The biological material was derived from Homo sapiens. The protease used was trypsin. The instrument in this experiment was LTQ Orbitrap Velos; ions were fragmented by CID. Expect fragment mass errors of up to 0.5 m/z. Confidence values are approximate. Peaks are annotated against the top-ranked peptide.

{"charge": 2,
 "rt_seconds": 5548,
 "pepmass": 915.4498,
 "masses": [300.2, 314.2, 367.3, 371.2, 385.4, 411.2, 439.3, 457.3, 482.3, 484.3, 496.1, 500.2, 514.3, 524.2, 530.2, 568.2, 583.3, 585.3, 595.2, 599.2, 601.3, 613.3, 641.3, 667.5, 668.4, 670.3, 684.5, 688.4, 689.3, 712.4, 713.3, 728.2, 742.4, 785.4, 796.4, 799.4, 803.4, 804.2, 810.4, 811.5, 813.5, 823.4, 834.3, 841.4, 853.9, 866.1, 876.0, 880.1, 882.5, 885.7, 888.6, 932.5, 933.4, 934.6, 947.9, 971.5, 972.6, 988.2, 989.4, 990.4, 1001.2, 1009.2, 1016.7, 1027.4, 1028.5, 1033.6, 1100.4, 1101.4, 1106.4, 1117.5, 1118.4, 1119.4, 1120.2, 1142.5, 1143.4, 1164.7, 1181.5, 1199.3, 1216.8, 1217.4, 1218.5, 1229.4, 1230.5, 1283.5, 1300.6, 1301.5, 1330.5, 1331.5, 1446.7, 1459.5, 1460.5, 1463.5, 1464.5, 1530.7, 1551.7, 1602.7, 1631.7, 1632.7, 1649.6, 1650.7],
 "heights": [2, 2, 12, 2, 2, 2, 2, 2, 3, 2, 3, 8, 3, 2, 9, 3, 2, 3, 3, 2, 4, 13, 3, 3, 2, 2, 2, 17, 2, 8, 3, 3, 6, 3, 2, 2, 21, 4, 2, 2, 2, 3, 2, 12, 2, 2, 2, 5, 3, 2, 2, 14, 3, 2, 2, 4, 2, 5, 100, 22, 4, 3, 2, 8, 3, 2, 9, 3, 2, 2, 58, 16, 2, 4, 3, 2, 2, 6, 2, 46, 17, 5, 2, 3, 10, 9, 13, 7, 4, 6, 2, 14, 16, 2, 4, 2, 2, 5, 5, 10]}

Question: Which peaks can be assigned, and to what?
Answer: 300.2 = b3, 367.3 = y3, 482.3 = b5-H2O, 500.2 = b5, 530.2 = y4, 585.3 = a6, 595.2 = b6-H2O, 601.3 = y5, 613.3 = b6, 688.4 = y6, 689.3 = y6 13C, 712.4 = b7, 713.3 = b7 13C, 785.4 = y7-H2O, 803.4 = y7, 823.4 = b8-H2O, 841.4 = b8, 932.5 = y8, 933.4 = y8 13C, 971.5 = y9-H2O, 972.6 = y9-H2O 13C, 989.4 = y9, 990.4 = y9 13C, 1027.4 = b10, 1028.5 = b10 13C, 1100.4 = y10-H2O, 1118.4 = y10, 1119.4 = y10 13C, 1142.5 = b11, 1143.4 = b11 13C, 1217.4 = y11, 1218.5 = y11 13C, 1229.4 = b12, 1230.5 = b12 13C, 1300.6 = b13, 1301.5 = b13 13C, 1330.5 = y12, 1331.5 = y12 13C, 1463.5 = b14, 1464.5 = b14 13C, 1530.7 = y14, 1631.7 = b16-H2O, 1649.6 = b16

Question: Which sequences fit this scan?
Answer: VEAAEIVEGEDSAYSVR[Label:13C(6)]
Assignment confidence: 99%

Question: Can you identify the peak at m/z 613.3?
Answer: Ion b6 is the peak at m/z 613.3: the first 6 residues (VEAAEI), charge 1+.

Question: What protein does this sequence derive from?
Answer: Filamin-C (FLNC, Q14315), residues 2261 to 2277.